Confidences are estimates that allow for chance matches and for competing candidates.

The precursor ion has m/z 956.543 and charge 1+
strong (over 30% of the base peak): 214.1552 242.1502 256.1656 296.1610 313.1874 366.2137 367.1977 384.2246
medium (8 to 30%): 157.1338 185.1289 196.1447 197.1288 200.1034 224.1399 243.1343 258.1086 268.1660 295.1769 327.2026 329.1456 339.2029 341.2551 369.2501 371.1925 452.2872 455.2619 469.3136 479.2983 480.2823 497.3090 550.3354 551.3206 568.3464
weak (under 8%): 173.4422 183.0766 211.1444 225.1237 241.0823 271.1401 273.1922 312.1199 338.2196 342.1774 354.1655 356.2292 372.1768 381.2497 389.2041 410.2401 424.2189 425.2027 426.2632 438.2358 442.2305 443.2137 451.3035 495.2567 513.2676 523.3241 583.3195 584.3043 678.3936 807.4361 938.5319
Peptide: QIAAIAQEL
Confidence in the match: very strong, 99%
Mods: none; Intensity explained: 67%; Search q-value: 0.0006; Neutral mass: 955.536 Da; Stretches of unproven order: Q1-I2, Q7-L9
Ion assignments:
157.1338: int. IA-CO
185.1289: int. IA
200.1034: int. AQ
214.1552: a_2
242.1502: b_2
243.1343: y_2-H2O
256.1656: int. IAA
258.1086: int. QE
313.1874: b_3
327.2026: int. AAIA
329.1456: int. AQE
356.2292: a_4
366.2137: b_4-H2O
367.1977: b_4-NH3
369.2501: int. IAAI
371.1925: y_3-H2O
384.2246: b_4
389.2041: y_3
442.2305: y_4-H2O
443.2137: y_4-NH3
469.3136: a_5
479.2983: b_5-H2O
480.2823: b_5-NH3
497.3090: b_5
550.3354: b_6-H2O
551.3206: b_6-NH3
568.3464: b_6
678.3936: b_7-H2O
807.4361: b_8-H2O
938.5319: prec-H2O

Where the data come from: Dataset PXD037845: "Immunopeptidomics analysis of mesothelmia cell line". Source organism: Homo sapiens. Enzyme field: none; sample not digested. Spectra from Orbitrap Fusion.